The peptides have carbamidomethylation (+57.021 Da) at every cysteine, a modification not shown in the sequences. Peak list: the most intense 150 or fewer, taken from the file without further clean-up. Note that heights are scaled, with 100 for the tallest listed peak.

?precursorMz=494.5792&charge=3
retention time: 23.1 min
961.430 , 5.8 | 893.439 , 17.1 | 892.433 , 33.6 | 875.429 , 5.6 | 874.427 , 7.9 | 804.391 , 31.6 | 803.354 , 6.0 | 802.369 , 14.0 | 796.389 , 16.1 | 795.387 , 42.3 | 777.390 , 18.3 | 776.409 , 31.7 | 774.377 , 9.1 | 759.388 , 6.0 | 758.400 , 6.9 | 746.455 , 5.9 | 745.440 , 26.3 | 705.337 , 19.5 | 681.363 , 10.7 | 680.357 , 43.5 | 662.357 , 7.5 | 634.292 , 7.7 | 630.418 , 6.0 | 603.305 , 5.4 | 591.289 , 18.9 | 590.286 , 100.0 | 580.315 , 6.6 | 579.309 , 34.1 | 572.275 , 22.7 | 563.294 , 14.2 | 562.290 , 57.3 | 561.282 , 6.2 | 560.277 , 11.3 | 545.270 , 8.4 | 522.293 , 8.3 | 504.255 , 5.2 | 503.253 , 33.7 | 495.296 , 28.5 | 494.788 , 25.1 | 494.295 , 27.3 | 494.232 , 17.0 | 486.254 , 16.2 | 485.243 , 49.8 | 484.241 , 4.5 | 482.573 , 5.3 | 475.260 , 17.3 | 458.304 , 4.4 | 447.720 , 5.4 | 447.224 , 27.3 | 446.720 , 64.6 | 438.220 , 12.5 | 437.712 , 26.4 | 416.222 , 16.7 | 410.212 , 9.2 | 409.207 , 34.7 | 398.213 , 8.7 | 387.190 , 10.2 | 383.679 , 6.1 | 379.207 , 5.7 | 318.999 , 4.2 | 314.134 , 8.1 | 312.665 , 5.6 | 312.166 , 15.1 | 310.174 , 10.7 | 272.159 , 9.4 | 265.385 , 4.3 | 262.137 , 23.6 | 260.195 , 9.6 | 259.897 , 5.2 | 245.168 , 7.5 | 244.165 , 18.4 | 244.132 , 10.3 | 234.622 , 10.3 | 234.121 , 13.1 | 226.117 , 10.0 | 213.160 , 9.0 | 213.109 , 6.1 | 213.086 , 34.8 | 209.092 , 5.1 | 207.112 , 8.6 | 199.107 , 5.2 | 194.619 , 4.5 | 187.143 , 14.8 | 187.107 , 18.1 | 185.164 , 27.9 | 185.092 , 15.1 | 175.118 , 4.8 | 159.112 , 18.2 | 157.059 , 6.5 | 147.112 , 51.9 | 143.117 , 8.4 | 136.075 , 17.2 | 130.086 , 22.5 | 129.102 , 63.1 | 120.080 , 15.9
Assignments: 120.080: imm(F) | 129.102: y1-H2O | 130.086: y1-NH3 | 147.112: y1 | 185.092: int. SP | 213.086: int. PD | 262.137: y2 | 272.159: int. TGI | 314.134: int. PDT | 398.213: b4-H2O | 409.207: y3 | 410.212: y3 iso1 | 416.222: b4 | 437.712: y8-H2O 2+ | 446.720: y8 2+ | 447.224: y8 2+ iso1 | 475.260: a5 | 484.241: int. PDTGI | 485.243: b5-H2O | 503.253: b5 | 504.255: b5 iso1 | 522.293: y4 | 562.290: y5-NH3 | 563.294: y5-NH3 iso1 | 572.275: b6-H2O | 579.309: y5 | 580.315: y5 iso1 | 590.286: b6 | 591.289: b6 iso1 | 680.357: y6 | 681.363: y6 iso1 | 795.387: y7 | 796.389: y7 iso1 | 802.369: b8 | 874.427: y8-H2O | 875.429: y8-H2O iso1 | 892.433: y8 | 893.439: y8 iso1
Candidates, best first:
1. RGTTSSPDTGIFDK [99%]
Modifications: none | Theoretical neutral mass: 1480.7158 Da | Precursor error: -0.0 ppm | Matched intensity: 60% | Bonds covered: 10 of 13 | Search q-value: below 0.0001 | Protein's organism: Caenorhabditis elegans

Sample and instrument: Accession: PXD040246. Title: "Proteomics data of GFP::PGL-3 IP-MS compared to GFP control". Organism: Caenorhabditis elegans. Experimental condition: material: embryos; treatment: heat stress (26 °C); extract: GFP-Trap immunoprecipitation. The proteins had been digested by trypsin. The mass spectrometer used was Orbitrap Exploris 480, with HCD as the fragmentation method.